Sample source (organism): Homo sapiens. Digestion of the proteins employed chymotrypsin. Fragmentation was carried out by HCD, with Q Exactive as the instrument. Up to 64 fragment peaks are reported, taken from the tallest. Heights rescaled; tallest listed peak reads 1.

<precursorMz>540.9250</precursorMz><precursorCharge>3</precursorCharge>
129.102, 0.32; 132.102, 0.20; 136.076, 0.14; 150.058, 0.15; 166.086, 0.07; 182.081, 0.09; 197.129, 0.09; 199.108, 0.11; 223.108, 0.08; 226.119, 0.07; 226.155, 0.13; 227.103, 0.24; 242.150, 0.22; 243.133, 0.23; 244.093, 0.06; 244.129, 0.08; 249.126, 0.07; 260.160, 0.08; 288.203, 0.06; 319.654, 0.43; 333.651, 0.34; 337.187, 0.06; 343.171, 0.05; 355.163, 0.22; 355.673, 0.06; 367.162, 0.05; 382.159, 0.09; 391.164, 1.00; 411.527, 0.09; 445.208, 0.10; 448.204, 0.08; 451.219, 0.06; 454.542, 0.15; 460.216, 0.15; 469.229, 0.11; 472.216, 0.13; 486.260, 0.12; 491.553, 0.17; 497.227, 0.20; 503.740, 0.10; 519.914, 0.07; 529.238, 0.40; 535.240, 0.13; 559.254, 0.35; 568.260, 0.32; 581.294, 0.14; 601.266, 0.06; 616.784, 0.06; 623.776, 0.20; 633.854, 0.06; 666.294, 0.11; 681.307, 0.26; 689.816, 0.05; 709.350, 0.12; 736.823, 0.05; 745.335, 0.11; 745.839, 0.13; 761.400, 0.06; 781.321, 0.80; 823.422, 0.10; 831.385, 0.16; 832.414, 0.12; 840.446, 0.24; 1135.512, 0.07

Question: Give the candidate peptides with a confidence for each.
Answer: RGEEGHDPKEPEQL
Confidence in the match: 99%

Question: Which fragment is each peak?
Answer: b7 2+ 391.16, b7 781.32, b5 529.24, b10-H2O 2+ 559.25, b6 2+ 333.65, b10 2+ 568.26, b12 2+ 681.31, y7 840.45, int. EP 227.10, y2-NH3 243.13, y2-H2O 242.15, int. PEQ 355.16, y1 132.10, int. PKEPE 581.29, b13 2+ isotope 745.84, b4 472.22, int. PK 226.16, int. PKEPEQ 709.35, y4 486.26, b6 666.29, b13 2+ 745.34, y4-NH3 469.23, int. EP-CO 199.11, y7-NH3 823.42, b9 2+ 503.74, b7-H2O 2+ 382.16, y2 260.16, b10 1135.51, b11 2+ 616.78, b13-NH3 2+ 736.82, b3 343.17

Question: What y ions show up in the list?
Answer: y1, y2, y4 and y7.

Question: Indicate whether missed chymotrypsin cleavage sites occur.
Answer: No, none.

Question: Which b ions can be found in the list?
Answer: b3, b4, b5, b6, b7, b9, b10, b11, b12 and b13.